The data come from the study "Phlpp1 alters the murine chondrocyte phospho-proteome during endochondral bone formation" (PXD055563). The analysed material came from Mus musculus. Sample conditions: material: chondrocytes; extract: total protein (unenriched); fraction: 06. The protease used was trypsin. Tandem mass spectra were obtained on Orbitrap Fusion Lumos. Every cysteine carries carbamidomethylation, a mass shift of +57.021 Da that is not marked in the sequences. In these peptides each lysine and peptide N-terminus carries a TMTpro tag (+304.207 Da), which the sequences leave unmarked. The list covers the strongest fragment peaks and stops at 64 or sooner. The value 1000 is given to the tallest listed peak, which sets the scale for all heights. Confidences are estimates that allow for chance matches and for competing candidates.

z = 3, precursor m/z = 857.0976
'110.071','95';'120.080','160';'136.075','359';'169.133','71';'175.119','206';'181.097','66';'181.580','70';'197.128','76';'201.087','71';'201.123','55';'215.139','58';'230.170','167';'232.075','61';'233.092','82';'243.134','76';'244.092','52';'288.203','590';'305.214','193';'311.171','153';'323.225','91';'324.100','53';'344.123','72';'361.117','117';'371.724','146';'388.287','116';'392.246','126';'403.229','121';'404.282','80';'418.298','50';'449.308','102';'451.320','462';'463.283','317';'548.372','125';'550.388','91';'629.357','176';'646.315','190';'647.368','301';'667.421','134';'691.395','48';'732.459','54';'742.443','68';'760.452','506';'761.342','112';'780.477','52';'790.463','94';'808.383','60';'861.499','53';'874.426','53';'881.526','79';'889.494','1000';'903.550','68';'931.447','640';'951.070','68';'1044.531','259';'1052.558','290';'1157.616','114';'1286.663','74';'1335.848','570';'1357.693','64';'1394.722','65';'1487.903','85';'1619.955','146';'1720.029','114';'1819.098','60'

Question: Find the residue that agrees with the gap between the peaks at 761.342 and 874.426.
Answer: gap=113.084; residue=leucine or isoleucine (L/I); residue mass=113.084

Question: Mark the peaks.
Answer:
- y1, 175.119
- y2, 288.203
- y3, 403.229
- y5, 646.315
- y6, 761.342
- y7, 874.426
- y8, 931.447
- y9, 1044.531
- y10, 1157.616
- y11, 1286.663
- y12, 1357.693
- b1, 392.246
- b2, 463.283
- b4, 647.368
- b5, 760.452
- b6, 889.494
- b7, 1052.558
- b4-H2O, 629.357
- b5-H2O, 742.443
- a5, 732.459
- a6, 861.499
- internal-AE, 201.087
- internal-SL, 201.123
- internal-LE-CO, 215.139
- internal-CA, 232.075
- internal-LE, 243.134
- internal-DQ, 244.092
- internal-YC, 324.100
- internal-CAE, 361.117
- imm. Y, 136.075
- cleaved tag, 305.214

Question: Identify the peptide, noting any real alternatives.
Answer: SAPSLEYCAELLGLDQDDLR, probability 0.99
Probable co-eluting peptide: VETGVLKPGMVVTFAPVNVTTEVK/4 at m/z 857.76, with y1 451.320, y2 550.388, b4 691.395, y4 780.477, b5 790.463, y5 881.526, b6 903.550, b7 1335.848, b11 1720.029, b12 1819.098